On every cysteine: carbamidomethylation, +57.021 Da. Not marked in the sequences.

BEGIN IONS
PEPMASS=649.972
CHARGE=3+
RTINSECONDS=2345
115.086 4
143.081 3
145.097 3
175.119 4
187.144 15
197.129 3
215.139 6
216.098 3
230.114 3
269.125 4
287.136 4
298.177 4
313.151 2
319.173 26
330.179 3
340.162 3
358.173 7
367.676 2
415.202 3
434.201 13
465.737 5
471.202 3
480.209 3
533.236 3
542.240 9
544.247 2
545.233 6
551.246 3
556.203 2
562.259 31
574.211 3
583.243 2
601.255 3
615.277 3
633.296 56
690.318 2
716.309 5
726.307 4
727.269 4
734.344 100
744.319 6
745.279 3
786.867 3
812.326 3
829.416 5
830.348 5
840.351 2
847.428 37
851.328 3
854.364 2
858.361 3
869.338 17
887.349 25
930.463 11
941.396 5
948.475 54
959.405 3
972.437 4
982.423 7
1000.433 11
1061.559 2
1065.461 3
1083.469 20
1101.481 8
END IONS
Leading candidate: AASGAGGEDGGGITLTAQDGSR (99%)
Mods: none; Intensity explained: 85%; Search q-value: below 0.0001; Measured neutral mass: 1946.894 Da
Labelled peaks:
a2 115.086
b2 143.081
y1 175.119
internal-IT-28 187.144
internal-IT-18 197.129
internal-IT 215.139
internal-ASG 216.098
b3 230.114
b4-18 269.125
b4 287.136
y3 319.173
a5 330.179
b5-18 340.162
b5 358.173
y7^2 367.676
y4 434.201
y9-18^2 465.737
y5-18 544.247
y5-17 545.233
y5 562.259
b8-18 583.243
b8 601.255
y6 633.296
y7 734.344
y17-18^2 786.867
b11-18 812.326
y8-18 829.416
y8 847.428
b12-18 869.338
b12 887.349
y9-18 930.463
y9 948.475
a13 972.437
b13-18 982.423
b13 1000.433
y10 1061.559
b14-18 1083.469
b14 1101.481

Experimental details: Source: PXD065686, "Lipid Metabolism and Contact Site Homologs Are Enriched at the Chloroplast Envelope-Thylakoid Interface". The sample under study is from Lathyrus oleraceus. Conditions of this sample: material: chloroplast membrane fraction; extract: sucrose gradient membrane fraction, in-gel tryptic digest. Proteins were subjected to digestion with trypsin. The instrument in this experiment was Orbitrap Eclipse.